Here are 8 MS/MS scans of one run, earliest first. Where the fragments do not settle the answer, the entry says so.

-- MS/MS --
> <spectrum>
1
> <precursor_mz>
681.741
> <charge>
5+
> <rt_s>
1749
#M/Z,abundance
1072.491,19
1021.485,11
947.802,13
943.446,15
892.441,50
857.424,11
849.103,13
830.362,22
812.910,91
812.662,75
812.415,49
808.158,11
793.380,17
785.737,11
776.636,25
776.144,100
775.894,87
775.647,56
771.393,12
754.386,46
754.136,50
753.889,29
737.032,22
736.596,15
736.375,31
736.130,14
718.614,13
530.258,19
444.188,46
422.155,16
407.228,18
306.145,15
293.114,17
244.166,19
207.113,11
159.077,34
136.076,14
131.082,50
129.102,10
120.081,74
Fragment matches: {"244.166": "y2", "407.228": "y3", "892.441": "y8", "1021.485": "y9", "793.380": "y15(2+)", "857.424": "y16(2+)", "849.103": "y24(3+)", "159.077": "b2", "306.145": "b3", "129.102": "y1-18", "131.082": "a2", "120.081": "Imm-F", "136.076": "Imm-Y"}
Potential peptides:
- SAFSAATSHPKPTTGHIKPATSHAEPTTADYPK, probability 90%

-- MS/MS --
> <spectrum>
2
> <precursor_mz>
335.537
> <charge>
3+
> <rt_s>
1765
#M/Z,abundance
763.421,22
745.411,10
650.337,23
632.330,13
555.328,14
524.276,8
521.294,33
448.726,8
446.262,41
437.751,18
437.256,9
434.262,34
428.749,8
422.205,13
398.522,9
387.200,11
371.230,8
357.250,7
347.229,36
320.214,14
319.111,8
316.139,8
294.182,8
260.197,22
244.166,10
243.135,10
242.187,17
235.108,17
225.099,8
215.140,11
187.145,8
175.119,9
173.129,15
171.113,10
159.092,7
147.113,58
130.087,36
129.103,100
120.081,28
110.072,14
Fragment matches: {"147.113": "y1", "260.197": "y2", "347.229": "y3", "434.262": "y4", "521.294": "y5", "650.337": "y6", "763.421": "y7", "446.262": "y8(2+)", "242.187": "b2", "745.411": "b7", "129.103": "y1-18", "130.087": "y1-17", "632.330": "y6-18", "437.256": "y8-18(2+)", "437.751": "y8-17(2+)", "215.140": "internal LE-28", "243.135": "internal LE", "371.230": "internal KLE"}
Potential peptides:
- LKLESSSLK, probability 99%

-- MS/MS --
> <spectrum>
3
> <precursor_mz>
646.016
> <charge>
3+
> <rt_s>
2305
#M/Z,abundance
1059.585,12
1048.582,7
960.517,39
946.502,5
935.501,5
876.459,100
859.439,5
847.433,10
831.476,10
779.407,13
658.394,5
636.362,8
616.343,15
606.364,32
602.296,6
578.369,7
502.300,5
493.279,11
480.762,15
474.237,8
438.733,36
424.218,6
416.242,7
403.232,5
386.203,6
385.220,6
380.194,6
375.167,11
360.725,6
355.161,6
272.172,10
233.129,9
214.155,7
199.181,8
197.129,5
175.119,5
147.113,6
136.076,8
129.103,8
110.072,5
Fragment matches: {"147.113": "y1", "403.232": "y3", "502.300": "y4", "616.343": "y5", "779.407": "y6", "876.459": "y7", "438.733": "y7(2+)", "493.279": "b4", "606.364": "b5", "831.476": "b7", "416.242": "b7(2+)", "960.517": "b8", "480.762": "b8(2+)", "1059.585": "b9", "129.103": "y1-18", "385.220": "y3-18", "386.203": "y3-17", "859.439": "y7-17", "199.181": "a2", "578.369": "a5", "197.129": "internal VP", "355.161": "internal PQE", "375.167": "internal PYN", "380.194": "internal LEH", "474.237": "internal VPYN", "602.296": "internal PYNVQ", "110.072": "Imm-H", "136.076": "Imm-Y"}
Potential peptides:
- LLEHLPQEVPYNVQQK selected as M+1, probability 90%

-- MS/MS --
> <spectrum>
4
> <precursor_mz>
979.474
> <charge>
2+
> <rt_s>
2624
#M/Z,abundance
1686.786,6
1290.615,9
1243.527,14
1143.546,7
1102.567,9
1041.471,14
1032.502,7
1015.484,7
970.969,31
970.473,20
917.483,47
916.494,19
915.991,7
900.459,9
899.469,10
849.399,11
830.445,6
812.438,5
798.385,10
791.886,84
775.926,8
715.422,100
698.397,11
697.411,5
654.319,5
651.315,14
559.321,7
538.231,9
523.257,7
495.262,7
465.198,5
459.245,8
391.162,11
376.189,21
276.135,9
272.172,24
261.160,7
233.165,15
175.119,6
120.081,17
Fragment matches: {"175.119": "y1", "272.172": "y2", "715.422": "y6", "830.445": "y7", "917.483": "y8", "459.245": "y8(2+)", "1032.502": "y9", "654.319": "y11(2+)", "791.886": "y13(2+)", "849.399": "y14(2+)", "261.160": "b2", "376.189": "b3", "523.257": "b4", "651.315": "b5", "798.385": "b6", "1041.471": "b8", "1243.527": "b10", "1686.786": "b14", "697.411": "y6-18", "698.397": "y6-17", "812.438": "y7-18", "899.469": "y8-18", "900.459": "y8-17", "1015.484": "y9-17", "1143.546": "y10-17", "1290.615": "y11-17", "233.165": "a2", "495.262": "a4", "970.473": "prec-18(2+)", "970.969": "prec-17(2+)", "276.135": "internal FQ", "391.162": "internal DFQ", "538.231": "internal DFQF", "120.081": "Imm-F"}
Potential peptides:
- FIDFQFQDSN(deam)SSLRPR, probability 99%

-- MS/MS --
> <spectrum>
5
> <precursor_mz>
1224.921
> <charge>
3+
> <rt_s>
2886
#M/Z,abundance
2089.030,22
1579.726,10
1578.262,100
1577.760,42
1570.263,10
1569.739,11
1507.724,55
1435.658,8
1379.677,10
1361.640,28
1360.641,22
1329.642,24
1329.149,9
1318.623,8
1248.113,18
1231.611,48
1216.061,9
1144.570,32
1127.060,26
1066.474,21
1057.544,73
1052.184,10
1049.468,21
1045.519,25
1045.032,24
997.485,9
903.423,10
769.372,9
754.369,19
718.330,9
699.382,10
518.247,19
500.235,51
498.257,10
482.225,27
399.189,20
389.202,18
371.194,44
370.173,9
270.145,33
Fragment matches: {"699.382": "y7", "1057.544": "y10", "1144.570": "y11", "1231.611": "y12", "1360.641": "y13", "1507.724": "y14", "754.369": "y14(2+)", "2089.030": "y20", "1045.032": "y20(2+)", "1329.149": "y24(2+)", "1577.760": "y29(2+)", "389.202": "b4", "518.247": "b5", "270.145": "b3-18", "371.194": "b4-18", "500.235": "b5-18", "769.372": "b8-18", "997.485": "b10-18", "370.173": "internal PSNA", "399.189": "internal EPTA", "498.257": "internal PTAEV", "1329.642": "y24(2+) iso1", "1361.640": "y13 iso1", "1578.262": "y29(2+) iso1"}
Potential peptides:
- SSLTEPTAEVYNQYPSNALVFESSPFNTGSAHVK selected as M+1, probability 70%
- SSLTEPTAEVYNQYPSN(deam)ALVFESSPFNTGSAHVK, probability 10%
- SSLTEPTAEVYN(deam)QYPSNALVFESSPFNTGSAHVK, probability 5%
- anything else, probability 15%

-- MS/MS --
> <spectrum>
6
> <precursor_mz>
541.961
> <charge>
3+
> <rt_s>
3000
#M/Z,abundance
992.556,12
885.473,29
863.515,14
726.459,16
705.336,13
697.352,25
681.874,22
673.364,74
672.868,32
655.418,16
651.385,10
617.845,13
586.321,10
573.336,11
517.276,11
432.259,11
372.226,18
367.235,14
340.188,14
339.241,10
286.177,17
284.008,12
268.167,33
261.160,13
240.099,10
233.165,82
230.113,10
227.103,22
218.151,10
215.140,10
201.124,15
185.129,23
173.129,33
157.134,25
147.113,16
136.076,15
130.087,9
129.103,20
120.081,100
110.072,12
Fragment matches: {"147.113": "y1", "218.151": "y2", "372.226": "y4", "655.418": "y7", "726.459": "y8", "863.515": "y9", "432.259": "y9(2+)", "992.556": "y10", "617.845": "y12(2+)", "261.160": "b2", "129.103": "y1-18", "130.087": "y1-17", "201.124": "y2-17", "673.364": "y13-18(2+)", "233.165": "a2", "157.134": "internal AL-28", "185.129": "internal AL", "268.167": "internal LGP", "110.072": "Imm-H", "120.081": "Imm-F"}
Potential peptides:
- FIQ(deam)EIEHALGLGPAK, probability 70%
- FIQEIEHALGLGPAK selected as M+1, probability 25%

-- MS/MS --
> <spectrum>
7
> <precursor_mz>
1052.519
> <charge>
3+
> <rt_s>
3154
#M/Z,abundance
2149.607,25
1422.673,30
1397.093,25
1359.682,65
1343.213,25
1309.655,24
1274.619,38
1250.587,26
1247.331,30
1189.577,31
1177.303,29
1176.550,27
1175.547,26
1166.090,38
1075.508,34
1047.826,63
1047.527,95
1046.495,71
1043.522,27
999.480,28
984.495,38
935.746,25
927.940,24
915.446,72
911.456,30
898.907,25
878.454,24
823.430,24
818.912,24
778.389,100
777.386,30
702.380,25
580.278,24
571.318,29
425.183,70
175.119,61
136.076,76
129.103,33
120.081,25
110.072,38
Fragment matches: {"175.119": "y1", "778.389": "y8", "915.446": "y9", "1046.495": "y10", "1166.090": "y22(2+)", "425.183": "b3", "1075.508": "b10", "110.072": "Imm-H", "120.081": "Imm-F", "136.076": "Imm-Y"}
Potential peptides:
- YFNLASQGGHILAFYNLAQMHASGTGVMR selected as M+1, probability 45%
- YFNLASQGGHILAFYNLAQ(deam)MHASGTGVMR, probability 35%
- YFNLASQGGHILAFYN(deam)LAQMHASGTGVMR, probability 5%
- anything else, probability 15%

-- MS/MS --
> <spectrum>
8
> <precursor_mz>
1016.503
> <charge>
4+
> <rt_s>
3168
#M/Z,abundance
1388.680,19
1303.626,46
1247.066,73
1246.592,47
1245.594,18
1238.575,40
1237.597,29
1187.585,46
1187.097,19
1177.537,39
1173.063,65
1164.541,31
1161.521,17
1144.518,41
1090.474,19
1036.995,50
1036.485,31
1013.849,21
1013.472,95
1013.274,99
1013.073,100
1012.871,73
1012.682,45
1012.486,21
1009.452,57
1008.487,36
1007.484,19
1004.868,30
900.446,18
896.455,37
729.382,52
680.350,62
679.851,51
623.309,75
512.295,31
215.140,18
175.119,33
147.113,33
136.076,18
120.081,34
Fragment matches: {"175.119": "y1", "512.295": "y4", "1388.680": "y12", "900.446": "y16(2+)", "1008.487": "y18(2+)", "1036.995": "y19(2+)", "1247.066": "y23(2+)", "1303.626": "y24(2+)", "1245.594": "b11", "623.309": "b11(2+)", "679.851": "b12(2+)", "729.382": "b13(2+)", "1164.541": "y22-18(2+)", "1238.575": "y23-17(2+)", "120.081": "Imm-F", "136.076": "Imm-Y", "680.350": "b12(2+) iso1"}
Potential peptides:
- QVFAENKDEIALVLFGTDGTDNPLSGGDQYQN(deam)ITVHR, probability 25%
- QVFAENKDEIALVLFGTDGTDNPLSGGDQ(deam)YQNITVHR, probability 25%
- QVFAENKDEIALVLFGTDGTDNPLSGGDQYQ(deam)NITVHR, probability 20%
- QVFAENKDEIALVLFGTDGTDNPLSGGDQYQNITVHR selected as M+1, probability 15%
- anything else, probability 15%

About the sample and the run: The sample derives from Homo sapiens. Proteins were digested with trypsin. Ions fragmented via HCD.